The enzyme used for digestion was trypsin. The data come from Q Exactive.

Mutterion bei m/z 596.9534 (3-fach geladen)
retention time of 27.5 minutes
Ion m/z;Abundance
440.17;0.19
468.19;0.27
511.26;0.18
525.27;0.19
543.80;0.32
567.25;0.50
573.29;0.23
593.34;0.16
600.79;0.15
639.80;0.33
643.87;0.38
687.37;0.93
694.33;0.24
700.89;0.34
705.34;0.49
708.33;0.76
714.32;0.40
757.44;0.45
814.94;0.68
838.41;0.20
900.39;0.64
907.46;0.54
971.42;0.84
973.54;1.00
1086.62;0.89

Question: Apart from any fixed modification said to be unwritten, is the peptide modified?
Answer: No, nothing to report.

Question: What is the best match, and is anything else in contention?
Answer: SENHVFADAIGHHIQN, high, 99%

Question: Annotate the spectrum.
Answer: 511.26: y4, 705.34: y6, 468.19: b4, 567.25: b5, 714.32: b6, 900.39: b8, 971.42: b9, 639.80: b12(2+), 708.33: b13(2+)

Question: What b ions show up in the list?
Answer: b4, b5, b6, b8, b9, b12 and b13.